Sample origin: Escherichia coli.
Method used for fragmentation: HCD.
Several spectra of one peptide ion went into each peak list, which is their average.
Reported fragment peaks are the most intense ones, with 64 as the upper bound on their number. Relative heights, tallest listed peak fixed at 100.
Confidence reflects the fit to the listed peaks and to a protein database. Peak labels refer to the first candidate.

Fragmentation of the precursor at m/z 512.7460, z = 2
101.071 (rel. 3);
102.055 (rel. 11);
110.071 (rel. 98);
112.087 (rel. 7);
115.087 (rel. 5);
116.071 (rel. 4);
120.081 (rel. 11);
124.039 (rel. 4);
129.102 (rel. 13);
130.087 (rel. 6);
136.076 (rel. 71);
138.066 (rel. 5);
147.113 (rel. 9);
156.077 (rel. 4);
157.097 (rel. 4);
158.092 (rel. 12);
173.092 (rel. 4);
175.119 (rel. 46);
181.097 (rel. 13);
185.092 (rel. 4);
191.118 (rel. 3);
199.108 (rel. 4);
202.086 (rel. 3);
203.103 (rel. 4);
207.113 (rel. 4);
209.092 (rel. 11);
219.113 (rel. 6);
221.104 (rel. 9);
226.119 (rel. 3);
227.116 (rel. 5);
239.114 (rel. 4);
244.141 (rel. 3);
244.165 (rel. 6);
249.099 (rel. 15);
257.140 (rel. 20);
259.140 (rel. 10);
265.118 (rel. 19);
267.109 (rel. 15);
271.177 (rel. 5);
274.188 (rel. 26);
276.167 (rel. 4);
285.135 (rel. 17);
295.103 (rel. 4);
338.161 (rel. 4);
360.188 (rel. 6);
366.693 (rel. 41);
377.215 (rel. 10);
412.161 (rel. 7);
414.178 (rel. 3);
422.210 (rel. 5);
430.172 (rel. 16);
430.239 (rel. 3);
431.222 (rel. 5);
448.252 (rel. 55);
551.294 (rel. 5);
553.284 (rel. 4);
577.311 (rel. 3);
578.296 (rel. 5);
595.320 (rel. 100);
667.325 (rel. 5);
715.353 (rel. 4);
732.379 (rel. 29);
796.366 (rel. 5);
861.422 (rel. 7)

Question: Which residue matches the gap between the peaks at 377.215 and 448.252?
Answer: The interval measures 71.037 and matches alanine (A), residue mass 71.037.

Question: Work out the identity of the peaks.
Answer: 175.119 (y1), 276.167 (y2), 377.215 (y3), 448.252 (y4), 595.320 (y5), 732.379 (y6), 366.693 (y6(2+)), 861.422 (y7), 430.172 (b3), 158.092 (y1-NH3), 259.140 (y2-NH3), 360.188 (y3-NH3), 430.239 (y4-H2O), 577.311 (y5-H2O), 578.296 (y5-NH3), 715.353 (y6-NH3), 422.210 (y7-H2O(2+)), 412.161 (b3-H2O), 265.118 (a2), 173.092 (int AT), 185.092 (int TT-H2O), 191.118 (int FA-CO), 203.103 (int TT), 219.113 (int FA), 239.114 (int EH-CO), 249.099 (int EH-H2O), 257.140 (int HF-CO), 267.109 (int EH), 285.135 (int HF), 414.178 (int EHF), 102.055 (immonium E), 110.071 (immonium H), 112.087 (immonium R-NH3), 120.081 (immonium F), 136.076 (immonium Y)

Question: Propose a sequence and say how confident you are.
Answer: YEHFATTR
Estimated confidence: near certain

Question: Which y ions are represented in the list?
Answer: y1, y2, y3, y4, y5, y6 and y7.

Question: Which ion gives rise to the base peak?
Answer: The peak at m/z 595.320 is y5: the last 5 residues (FATTR), charge 1+.

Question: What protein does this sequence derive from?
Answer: Cytosine permease (codB, P0AA82), residues 350 to 357.

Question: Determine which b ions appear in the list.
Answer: b3.